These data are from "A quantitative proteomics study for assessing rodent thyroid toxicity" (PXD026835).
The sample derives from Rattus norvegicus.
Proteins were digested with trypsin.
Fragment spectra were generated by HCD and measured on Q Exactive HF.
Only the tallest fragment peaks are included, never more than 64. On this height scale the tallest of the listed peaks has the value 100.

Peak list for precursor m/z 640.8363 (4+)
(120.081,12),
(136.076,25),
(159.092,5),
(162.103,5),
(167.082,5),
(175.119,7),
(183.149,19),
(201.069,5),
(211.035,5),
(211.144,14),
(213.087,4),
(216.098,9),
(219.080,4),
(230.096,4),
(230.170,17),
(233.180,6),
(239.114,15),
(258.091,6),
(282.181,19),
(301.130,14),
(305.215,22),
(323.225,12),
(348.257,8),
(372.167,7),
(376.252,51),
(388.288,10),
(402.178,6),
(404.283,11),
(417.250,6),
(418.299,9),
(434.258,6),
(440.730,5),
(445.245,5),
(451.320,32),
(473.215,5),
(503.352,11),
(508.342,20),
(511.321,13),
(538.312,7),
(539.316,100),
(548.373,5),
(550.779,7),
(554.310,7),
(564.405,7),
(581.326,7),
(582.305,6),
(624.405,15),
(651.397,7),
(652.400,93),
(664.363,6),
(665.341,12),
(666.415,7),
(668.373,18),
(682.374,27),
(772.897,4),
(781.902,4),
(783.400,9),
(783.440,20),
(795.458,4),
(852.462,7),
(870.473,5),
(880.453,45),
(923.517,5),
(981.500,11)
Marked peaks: y1 +K[+304.2071] at 451.320, y2 +G at 508.342, y3 +C[+57.0215] at 668.373, y4 +D at 783.400, y5 +P at 880.453, y5++ at 440.730, y6 +T at 981.500, y11++ at 781.902, b1 +[+304.2071]-A at 376.252, b2 +Y at 539.316, b3 +L at 652.400, b4 +M at 783.440, b5 +S at 870.473, y7-H2O++ at 550.779, y11-H2O++ at 772.897, b5-H2O at 852.462, a1 at 348.257, a2 at 511.321, a3 at 624.405, internal PL-CO at 183.149, internal MS-H2O at 201.069, internal PL at 211.144, internal PD at 213.087, internal SQ at 216.098, internal MS at 219.080, internal HT at 239.114, internal PLA at 282.181, internal YH at 301.130, internal AYH at 372.167, internal YHT at 402.178, internal PLAY at 445.245, internal AYHT at 473.215, internal PLAYH at 582.305, immonium Y at 136.076, tag ion at 305.215
Matches:
- [+304.2071]-AYLMSQPLAYHTPDC[+57.0215]GK[+304.2071], 0.99
Modifications: a TMTpro tag on the N-terminus, carbamidomethylation on C15 and a TMTpro tag on K17
Elemental formula: C102[13C]14H180N24[15N]4O32S2
Monoisotopic mass: 2559.3111 Da
Precursor error: +1.9 ppm
Explained intensity: 73%
Backbone bonds with an ion: 12 of 16
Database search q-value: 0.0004